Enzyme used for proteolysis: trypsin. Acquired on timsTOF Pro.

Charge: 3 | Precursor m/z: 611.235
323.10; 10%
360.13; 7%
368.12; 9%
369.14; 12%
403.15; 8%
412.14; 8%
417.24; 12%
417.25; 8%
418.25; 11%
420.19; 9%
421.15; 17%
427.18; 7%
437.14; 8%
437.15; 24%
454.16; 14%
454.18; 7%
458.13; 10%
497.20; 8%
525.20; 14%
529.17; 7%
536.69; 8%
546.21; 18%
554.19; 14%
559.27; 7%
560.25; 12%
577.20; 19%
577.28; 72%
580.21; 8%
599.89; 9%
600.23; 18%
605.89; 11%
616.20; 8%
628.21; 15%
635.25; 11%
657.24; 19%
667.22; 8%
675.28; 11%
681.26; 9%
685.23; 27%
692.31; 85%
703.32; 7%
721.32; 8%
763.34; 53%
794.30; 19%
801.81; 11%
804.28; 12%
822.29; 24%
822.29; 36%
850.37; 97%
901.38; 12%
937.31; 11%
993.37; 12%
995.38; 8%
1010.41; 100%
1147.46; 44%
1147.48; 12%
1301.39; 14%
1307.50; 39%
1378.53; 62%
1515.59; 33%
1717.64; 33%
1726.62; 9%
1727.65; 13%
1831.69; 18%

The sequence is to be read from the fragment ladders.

The precursor has m/z 611.235 and charge 3+, which gives a neutral mass of 1830.683 Da.

The y ladder begins at 19.018 (water plus a proton) and is read from the C-terminus:
y ion 417.24: +398.22 = a gap, not read here
y ion 577.28: +160.04 = C(+57.02)
y ion 692.31: +115.03 = D
y ion 763.34: +71.03 = A
y ion 850.37: +87.03 = S
y ion 1010.41: +160.04 = C(+57.02)
y ion 1147.46: +137.05 = H
y ion 1307.50: +160.04 = C(+57.02)
y ion 1378.53: +71.03 = A
y ion 1515.59: +137.06 = H
y ion 1717.64: +202.05 = a mass that would fit D + S
Gap from the last y ion to MH+: 114.05 = N

b ladder, starting at 1.007 for a proton, read from the N-terminus:
b ion 454.16: +453.15 = a gap, not read here
b ion 525.20: +71.04 = A
b ion 685.23: +160.03 = C(+57.02)
b ion 822.29: +137.06 = H

These singly charged ions give only part of the sequence: N[gap 202.05]HAC(+57.02)HC(+57.02)SADC(+57.02)[gap 398.22].

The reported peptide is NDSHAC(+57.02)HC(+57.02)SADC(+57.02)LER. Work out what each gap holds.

Gap 202.05 -> DS (202.059)
Gap 398.22 -> LER (398.228)
Whole peptide: calculated 1830.683 Da, measured 1830.683.

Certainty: 99%
Fragment matches: 369.14 HAC(+57.02) internal, 417.24 y3, 437.14 b4-NH3, 454.16 b4, 497.20 y8-NH3(2+), 525.20 b5, 559.27 y4-H2O, 560.25 y4-NH3, 577.28 y4, 628.21 b11(2+), 657.24 a6, 667.22 b6-H2O, 675.28 y5-NH3, 681.26 y11-NH3(2+), 685.23 b6, 692.31 y5, 763.34 y6, 794.30 a7, 801.81 y13(2+), 804.28 b7-H2O, 822.29 b7, 850.37 y7, 993.37 y8-NH3, 1010.41 y8, 1147.46 y9, 1307.50 y10, 1378.53 y11, 1515.59 y12, 1717.64 y14, 1831.69 precursor